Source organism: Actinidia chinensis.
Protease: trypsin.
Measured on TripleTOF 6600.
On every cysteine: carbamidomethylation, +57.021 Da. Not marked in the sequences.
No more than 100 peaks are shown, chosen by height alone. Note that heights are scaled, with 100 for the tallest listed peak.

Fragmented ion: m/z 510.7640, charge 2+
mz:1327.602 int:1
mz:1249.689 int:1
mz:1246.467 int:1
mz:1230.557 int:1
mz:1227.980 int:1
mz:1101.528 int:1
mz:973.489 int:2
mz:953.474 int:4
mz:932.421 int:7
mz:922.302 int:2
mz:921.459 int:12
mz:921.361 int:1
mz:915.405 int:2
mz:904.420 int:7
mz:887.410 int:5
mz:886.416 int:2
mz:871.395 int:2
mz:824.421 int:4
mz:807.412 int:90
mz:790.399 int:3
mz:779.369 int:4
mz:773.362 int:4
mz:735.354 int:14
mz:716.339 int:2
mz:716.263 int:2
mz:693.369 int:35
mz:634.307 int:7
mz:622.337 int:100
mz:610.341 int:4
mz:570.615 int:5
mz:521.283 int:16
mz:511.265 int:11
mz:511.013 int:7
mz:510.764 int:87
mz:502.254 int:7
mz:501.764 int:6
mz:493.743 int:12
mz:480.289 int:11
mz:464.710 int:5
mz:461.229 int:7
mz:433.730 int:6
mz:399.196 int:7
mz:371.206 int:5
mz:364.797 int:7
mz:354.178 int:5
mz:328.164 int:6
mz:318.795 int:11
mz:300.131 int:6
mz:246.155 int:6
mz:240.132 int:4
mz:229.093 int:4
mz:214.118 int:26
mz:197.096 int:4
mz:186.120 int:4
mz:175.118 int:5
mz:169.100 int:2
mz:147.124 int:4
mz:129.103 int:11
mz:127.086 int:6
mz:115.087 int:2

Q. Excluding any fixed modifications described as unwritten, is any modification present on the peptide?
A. No, there is none to report.

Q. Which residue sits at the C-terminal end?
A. R, arginine.

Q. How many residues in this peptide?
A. Peptide length = 9 residues.

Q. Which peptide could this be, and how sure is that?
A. VNNATFQAR 0.99

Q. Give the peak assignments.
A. y1 = 175.118, a2 = 186.120, b2 = 214.118, int. NN = 229.093, y2 = 246.155, int. NNA = 300.131, b3 = 328.164, a4 = 371.206, b4 = 399.196, y8(2+) = 461.229, precursor-H2O(2+) = 501.764, precursor-NH3(2+) = 502.254, precursor(2+) = 510.764, precursor(2+) M+1 = 511.265, y4 = 521.283, y5 = 622.337, y6 = 693.369, y7 = 807.412, y8-NH3 = 904.420, y8 = 921.459

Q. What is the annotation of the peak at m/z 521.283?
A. The peak at m/z 521.283 is the ion y4, which here means the last 4 residues (FQAR), charge 1+.

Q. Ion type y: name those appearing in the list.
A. y1, y2, y4, y5, y6, y7 and y8.